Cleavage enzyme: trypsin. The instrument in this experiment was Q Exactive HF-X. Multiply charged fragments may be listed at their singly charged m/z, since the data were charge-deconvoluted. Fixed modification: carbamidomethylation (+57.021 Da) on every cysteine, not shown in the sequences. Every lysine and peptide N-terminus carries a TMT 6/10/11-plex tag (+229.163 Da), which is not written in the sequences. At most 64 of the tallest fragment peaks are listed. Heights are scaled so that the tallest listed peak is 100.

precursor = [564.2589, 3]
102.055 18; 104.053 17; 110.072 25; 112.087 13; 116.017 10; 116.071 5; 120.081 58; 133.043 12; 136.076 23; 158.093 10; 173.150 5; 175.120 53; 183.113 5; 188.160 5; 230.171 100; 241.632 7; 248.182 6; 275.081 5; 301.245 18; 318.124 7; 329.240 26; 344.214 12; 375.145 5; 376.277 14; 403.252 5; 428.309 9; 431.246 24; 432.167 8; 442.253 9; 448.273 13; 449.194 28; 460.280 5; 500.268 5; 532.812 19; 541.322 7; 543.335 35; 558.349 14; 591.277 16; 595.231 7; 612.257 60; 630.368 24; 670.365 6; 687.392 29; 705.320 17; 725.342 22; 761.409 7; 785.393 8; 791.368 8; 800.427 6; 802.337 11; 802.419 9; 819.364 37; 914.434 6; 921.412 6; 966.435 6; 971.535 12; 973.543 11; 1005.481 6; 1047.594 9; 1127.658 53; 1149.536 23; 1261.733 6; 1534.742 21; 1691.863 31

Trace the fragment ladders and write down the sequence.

With a charge of 3+, the precursor at m/z 564.2589 amounts to 1689.755 Da as a neutral molecule.

y ions read from the C-terminal end; the starting point is water plus a proton (19.018):
y1 175.120: +156.102 = R
y(n) 449.194: +274.074 = tentatively C(+57.02) + N, order unknown
y(n) 612.257: +163.063 = Y
y(n) 725.342: +113.085 = L/I
Step from the last y ion to MH+: 965.42 = residues not identified by this step

b series, N-terminal residue first, counted from a proton (1.007):
b1 344.214: +343.207 = N with the terminal +229.16
b2 431.246: +87.032 = S
b3 591.277: +160.031 = C(+57.02)
b4 705.320: +114.043 = N
b5 819.364: +114.044 = N
b6 966.435: +147.071 = F

So far the sequence reads NSCNNFLY<274.074>R, with masses in place of the unread parts. Mass does not tell L from I, so L stands for either.

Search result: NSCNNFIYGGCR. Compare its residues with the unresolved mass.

274.074 = GGC[+57.0215] (calculated 274.074)
Peptide mass: 1689.755 Da (calculated).

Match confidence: 99%
Ions assigned:
ion	m/z
immonium R-NH3	112.087
immonium F	120.081
immonium C(cam)	133.043
immonium Y	136.076
y1-NH3	158.093
y1	175.120
cleaved tag	230.171
internal GGC	275.081
y2-NH3	318.124
b1	344.214
y3-NH3	375.145
a2	403.252
b2	431.246
y4-NH3	432.167
y4	449.194
b3	591.277
y5-NH3	595.231
y5	612.257
b4	705.320
y6	725.342
a5	791.368
b5-NH3	802.337
b5	819.364
b6	966.435